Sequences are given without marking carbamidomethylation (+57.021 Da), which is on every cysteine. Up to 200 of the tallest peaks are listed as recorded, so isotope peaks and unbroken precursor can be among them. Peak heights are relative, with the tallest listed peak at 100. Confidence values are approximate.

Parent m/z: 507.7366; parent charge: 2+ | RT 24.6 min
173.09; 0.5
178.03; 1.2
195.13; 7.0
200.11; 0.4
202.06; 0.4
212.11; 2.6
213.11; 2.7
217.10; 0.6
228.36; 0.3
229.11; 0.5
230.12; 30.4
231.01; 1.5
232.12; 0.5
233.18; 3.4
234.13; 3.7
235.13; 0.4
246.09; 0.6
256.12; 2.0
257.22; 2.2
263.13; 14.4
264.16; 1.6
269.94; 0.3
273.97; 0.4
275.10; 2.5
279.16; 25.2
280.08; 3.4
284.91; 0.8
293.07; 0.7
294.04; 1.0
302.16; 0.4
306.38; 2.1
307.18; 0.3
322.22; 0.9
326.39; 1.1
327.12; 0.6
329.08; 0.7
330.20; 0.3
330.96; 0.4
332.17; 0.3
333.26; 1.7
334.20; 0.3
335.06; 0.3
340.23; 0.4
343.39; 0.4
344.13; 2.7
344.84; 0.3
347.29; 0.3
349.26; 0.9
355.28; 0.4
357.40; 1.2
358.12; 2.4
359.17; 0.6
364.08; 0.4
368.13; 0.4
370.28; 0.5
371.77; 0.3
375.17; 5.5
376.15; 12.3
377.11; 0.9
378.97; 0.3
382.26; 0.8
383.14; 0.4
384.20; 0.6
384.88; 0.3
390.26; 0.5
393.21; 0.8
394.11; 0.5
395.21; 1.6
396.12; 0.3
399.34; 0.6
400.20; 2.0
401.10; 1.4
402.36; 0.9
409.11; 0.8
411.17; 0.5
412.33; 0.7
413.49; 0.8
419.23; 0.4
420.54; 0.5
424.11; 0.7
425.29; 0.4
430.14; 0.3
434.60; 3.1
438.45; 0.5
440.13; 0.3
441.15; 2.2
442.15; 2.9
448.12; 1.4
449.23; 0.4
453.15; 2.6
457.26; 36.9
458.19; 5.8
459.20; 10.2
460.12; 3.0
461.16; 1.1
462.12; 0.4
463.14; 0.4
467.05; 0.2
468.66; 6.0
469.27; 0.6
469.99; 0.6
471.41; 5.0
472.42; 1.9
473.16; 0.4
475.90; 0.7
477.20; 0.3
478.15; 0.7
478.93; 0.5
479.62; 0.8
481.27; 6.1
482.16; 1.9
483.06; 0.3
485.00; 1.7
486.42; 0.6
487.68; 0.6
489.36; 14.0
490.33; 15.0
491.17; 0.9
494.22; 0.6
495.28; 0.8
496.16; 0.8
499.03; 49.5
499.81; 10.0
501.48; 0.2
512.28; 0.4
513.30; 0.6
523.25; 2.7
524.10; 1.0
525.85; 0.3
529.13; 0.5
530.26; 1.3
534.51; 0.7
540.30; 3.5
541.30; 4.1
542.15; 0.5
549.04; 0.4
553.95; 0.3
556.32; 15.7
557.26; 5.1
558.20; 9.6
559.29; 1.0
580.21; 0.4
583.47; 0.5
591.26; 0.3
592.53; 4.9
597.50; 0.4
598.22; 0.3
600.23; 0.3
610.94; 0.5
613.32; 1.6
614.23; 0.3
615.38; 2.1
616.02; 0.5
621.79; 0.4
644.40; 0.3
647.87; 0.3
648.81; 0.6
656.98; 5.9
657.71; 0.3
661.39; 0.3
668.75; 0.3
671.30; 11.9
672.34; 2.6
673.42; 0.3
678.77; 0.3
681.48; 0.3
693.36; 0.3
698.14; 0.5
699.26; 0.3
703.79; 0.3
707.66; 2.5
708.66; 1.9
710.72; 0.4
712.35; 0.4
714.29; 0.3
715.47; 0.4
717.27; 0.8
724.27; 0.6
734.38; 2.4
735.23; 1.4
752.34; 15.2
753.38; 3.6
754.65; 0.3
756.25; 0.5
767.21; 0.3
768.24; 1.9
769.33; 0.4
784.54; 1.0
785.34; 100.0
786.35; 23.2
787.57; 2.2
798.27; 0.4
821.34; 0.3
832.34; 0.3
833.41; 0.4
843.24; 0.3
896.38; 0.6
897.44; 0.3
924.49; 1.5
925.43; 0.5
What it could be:
- TQNDVGHPF 99%
Mods: none | Calculated mass: 1013.4567 Da | Mass error: +2.0 ppm | Bond coverage: 6 of 8 | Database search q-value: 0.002 | Protein: Pro-epidermal growth factor (EGF, P01133) | Order taken from the database: T1-Q2, P8-F9
Ions assigned:
263.13: y(2)+
400.20: y(3)+
457.26: y(4)+
556.32: y(5)+
671.30: y(6)+
785.34: y(7)+
230.12: b(2)+
344.13: b(3)+
459.20: b(4)+
558.20: b(5)+
615.38: b(6)+
752.34: b(7)+
212.11: b(2)-H2O+
213.11: b(2)-NH3+
441.15: b(4)-H2O+
442.15: b(4)-NH3+
540.30: b(5)-H2O+
541.30: b(5)-NH3+
734.38: b(7)-H2O+
499.03: precursor-H2O++
458.19: y(4)+ iso1
460.12: b(4)+ iso1
542.15: b(5)-NH3+ iso1
557.26: y(5)+ iso1
559.29: b(5)+ iso1
672.34: y(6)+ iso1
735.23: b(7)-H2O+ iso1
753.38: b(7)+ iso1
786.35: y(7)+ iso1

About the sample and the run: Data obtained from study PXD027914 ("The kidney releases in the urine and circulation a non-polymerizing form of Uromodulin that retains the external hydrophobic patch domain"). Sample: Homo sapiens. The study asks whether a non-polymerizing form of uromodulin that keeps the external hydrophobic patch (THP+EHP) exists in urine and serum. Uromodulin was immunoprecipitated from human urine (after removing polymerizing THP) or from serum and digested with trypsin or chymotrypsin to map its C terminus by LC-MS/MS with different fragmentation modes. Conditions of this sample: method: Orbitrap Fusion Lumos, chymotrypsin digest, CID. Cleaved with chymotrypsin. Fragmentation mode: CID. The fragment scans are low resolution (about ±0.5 m/z).